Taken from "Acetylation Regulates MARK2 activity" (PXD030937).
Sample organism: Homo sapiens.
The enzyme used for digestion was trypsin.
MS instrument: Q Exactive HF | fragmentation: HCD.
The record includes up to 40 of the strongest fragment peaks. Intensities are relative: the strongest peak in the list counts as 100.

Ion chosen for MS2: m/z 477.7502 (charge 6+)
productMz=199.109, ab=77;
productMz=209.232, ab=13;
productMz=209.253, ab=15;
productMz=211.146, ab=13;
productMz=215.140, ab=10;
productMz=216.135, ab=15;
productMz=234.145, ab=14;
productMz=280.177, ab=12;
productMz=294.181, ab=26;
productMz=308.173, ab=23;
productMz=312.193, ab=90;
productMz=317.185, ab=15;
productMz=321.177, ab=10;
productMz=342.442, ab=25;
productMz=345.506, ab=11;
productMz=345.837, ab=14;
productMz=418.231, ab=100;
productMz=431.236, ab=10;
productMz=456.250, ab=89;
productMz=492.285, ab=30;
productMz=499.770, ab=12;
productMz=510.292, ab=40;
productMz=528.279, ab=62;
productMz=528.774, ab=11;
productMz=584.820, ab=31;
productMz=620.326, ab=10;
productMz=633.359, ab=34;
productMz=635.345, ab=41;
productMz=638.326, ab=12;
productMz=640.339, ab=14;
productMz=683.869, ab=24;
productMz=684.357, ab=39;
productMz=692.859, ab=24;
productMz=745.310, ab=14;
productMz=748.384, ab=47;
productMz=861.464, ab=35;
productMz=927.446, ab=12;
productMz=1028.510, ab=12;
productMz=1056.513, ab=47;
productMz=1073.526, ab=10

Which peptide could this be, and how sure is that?
#1 TPLPTLNERDTEQPTLGHLDSKPSSK 0.99

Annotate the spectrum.
418.231,y4
312.193,b3
456.250,y13+++
199.109,b2
528.279,y10++
748.384,y7
635.345,y12++
510.292,b5
861.464,y8
633.359,y6
584.820,y11++
492.285,b5-H2O
294.181,b3-H2O
683.869,y13++
308.173,internal-LGH
216.135,y2-H2O
317.185,y6++
234.145,y2
211.146,internal-PL
499.770,y9++
321.177,y3
215.140,internal-TL
431.236,y8++

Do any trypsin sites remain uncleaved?
Uncut after R9; total 1.